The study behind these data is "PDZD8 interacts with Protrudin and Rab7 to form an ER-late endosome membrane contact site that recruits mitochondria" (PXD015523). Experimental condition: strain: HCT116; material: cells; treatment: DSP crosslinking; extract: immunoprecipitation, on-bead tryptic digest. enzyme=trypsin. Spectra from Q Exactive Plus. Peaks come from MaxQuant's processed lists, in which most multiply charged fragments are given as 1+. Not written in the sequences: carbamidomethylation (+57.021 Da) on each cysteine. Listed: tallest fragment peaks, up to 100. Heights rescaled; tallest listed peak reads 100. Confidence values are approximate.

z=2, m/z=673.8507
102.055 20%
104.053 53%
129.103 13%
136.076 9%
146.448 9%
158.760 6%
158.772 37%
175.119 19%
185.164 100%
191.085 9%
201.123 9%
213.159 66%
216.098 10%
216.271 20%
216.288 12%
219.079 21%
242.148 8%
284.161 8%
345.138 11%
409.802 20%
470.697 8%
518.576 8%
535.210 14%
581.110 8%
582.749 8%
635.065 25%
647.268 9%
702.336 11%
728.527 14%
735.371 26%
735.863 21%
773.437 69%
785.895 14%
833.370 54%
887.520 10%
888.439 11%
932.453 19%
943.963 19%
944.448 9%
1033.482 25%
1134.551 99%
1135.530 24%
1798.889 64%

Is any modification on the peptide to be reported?
No.

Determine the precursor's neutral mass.
1345.687 Da; that is (m/z − 1.00728) times 2.

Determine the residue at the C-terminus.
R (arginine).

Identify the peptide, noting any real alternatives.
1) VITTVDEDWLR (confidence 99%)

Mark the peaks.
[(102.055, "immonium E"), (175.119, "y1"), (185.164, "a2"), (213.159, "b2"), (833.370, "y6"), (932.453, "y7"), (1033.482, "y8"), (1134.551, "y9")]

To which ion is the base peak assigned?
m/z: 185.164 | Ion: a2 | Description: the first 2 residues (VI), charge 1+, minus CO